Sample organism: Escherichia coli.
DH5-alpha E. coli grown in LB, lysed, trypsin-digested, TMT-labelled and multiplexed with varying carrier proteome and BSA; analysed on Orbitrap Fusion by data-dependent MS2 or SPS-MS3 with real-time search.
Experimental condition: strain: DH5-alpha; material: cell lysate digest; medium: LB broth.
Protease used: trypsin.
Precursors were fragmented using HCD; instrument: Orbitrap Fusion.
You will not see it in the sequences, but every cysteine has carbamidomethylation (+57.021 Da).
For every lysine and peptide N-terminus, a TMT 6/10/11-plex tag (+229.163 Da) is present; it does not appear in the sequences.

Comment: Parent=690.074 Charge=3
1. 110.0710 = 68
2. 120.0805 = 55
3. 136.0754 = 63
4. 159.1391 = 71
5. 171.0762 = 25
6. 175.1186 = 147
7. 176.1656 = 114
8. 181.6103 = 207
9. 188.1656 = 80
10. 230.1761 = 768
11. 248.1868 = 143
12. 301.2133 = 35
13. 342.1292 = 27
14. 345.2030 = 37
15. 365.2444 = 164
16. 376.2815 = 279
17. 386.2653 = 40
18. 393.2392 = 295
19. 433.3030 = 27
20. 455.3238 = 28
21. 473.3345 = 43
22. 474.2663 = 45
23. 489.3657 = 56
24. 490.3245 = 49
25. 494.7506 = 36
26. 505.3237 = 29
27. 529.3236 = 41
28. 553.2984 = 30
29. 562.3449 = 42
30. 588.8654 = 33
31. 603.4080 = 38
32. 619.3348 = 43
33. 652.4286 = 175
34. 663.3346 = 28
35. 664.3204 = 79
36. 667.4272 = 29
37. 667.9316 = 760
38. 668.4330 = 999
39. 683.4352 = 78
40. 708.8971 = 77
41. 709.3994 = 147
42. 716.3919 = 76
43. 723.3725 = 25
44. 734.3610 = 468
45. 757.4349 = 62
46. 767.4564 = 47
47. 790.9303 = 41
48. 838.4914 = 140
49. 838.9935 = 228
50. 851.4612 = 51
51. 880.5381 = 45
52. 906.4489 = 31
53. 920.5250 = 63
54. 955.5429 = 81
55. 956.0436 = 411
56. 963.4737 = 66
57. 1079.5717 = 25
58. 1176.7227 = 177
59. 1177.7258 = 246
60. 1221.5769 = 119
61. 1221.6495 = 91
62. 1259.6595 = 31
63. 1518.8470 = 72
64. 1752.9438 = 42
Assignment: YPEDPKLDYIK 99%
PTMs: only the fixed ones; Explained intensity: 48%; Backbone bonds with an ion: 8 of 10; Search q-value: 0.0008; Taxon: Escherichia coli
Ion assignments:
| m/z | ion |
|---|---|
| 376.2815 | y1 +K |
| 489.3657 | y2 +I |
| 652.4286 | y3 +Y |
| 767.4564 | y4 +D |
| 880.5381 | y5 +L |
| 667.9316 | y7(2+) +PK |
| 838.4914 | y10(2+) +PED |
| 393.2392 | b1 +Y |
| 619.3348 | b3 +PE |
| 734.3610 | b4 +D |
| 708.8971 | b8(2+) |
| 365.2444 | a1 |
| 683.4352 | internal DPKL |
| 136.0754 | imm. Y |
| 668.4330 | y7(2+)+i |
| 838.9935 | y10(2+)+i |